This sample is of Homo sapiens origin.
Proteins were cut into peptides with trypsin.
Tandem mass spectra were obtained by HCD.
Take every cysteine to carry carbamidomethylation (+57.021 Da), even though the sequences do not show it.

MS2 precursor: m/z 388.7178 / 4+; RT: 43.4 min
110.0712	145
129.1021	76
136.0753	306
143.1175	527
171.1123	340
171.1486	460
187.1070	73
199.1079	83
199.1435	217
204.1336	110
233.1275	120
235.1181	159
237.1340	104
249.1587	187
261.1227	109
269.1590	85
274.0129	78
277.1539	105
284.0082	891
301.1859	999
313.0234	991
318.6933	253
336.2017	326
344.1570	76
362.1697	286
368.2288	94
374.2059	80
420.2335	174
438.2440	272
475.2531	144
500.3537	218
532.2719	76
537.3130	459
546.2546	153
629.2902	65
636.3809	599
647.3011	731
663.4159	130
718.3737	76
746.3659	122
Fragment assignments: 204.13 [y2 +GK], 301.19 [y3 +P], 438.24 [y4 +H], 537.31 [y5 +V], 269.16 [y5²⁺], 636.38 [y6 +V], 318.69 [y6²⁺], 368.23 [y7²⁺ +V], 199.11 [b2 +TP], 362.17 [b3 +Y], 475.25 [b4 +L], 532.27 [b5 +G], 647.30 [b6 +D], 746.37 [b7 +V], 129.10 [y1-H2O], 187.11 [y2-NH3], 420.23 [y4-H2O], 344.16 [b3-H2O], 629.29 [b6-H2O], 171.11 [a2], 718.37 [a7], 171.15 [int(VV-CO)], 199.14 [int(VV)], 233.13 [int(PY-CO)], 235.12 [int(HP)], 237.13 [int(VH)], 249.16 [int(YL-CO)], 261.12 [int(PY)], 277.15 [int(YL)], 336.20 [int(VVH)], 374.21 [int(PYL)], 546.25 [int(PYLGD)], 110.07 [H immonium], 136.08 [Y immonium]
Peptide: TPYLGDVAVVVHPGK 98%
Formula: C72H114N18O20
Explained intensity: 73%
Observed mass: 1550.842 Da
Order not shown by the fragments: T1-P2, G14-K15